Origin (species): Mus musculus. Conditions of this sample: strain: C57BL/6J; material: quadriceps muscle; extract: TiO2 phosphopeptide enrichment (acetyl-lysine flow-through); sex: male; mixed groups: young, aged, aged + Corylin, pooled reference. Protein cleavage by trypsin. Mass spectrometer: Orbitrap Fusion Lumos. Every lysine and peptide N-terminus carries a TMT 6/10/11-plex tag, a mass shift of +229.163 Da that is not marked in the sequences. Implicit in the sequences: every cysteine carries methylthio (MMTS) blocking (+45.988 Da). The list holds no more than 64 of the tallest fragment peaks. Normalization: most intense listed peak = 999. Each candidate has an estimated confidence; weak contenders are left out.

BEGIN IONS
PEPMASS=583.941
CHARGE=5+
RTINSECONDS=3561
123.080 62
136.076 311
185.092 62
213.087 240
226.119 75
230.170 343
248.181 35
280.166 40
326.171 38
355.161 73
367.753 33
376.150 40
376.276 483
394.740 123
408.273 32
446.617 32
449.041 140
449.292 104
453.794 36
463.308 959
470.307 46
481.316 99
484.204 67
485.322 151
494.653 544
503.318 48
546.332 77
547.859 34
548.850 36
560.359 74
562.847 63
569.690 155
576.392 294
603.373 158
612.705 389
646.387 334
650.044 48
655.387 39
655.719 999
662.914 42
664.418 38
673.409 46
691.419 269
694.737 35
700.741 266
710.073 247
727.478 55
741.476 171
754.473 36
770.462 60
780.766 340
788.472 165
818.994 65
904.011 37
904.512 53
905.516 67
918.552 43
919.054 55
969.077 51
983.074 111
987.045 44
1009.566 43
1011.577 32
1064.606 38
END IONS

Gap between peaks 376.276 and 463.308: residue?
Observed difference: 87.032. Matching residue: serine (S). Residue mass: 87.032.

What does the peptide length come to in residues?
It contains 16 residues.

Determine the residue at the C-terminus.
Lysine (K).

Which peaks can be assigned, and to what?
mz,ion
376.276,y1
463.308,y2
576.392,y3
691.419,y4
788.472,y5
394.740,y5++
367.753,b2++
481.316,b4++
562.847,b5++
741.476,b6++
494.653,b6+++
569.690,b8+++
918.552,b9++
612.705,b9+++
983.074,b10++
655.719,b10+++
1064.606,b11++
710.073,b11+++
780.766,b13+++
673.409,y4-H2O
770.462,y5-H2O
185.092,internal PD-CO
213.087,internal PD
226.119,internal PQ
326.171,internal PDL
355.161,internal PQE
376.150,internal YPD
484.204,internal PQEE
136.076,imm(Y)
230.170,tag ion
919.054,b9++ isotope

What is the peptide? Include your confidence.
FKLNYKPQEEYPDLSK, probability 99%

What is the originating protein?
Creatine kinase M-type (Ckm, P07310), residues 10 to 25.

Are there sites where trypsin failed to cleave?
The chain stayed uncut after K2, which makes 1.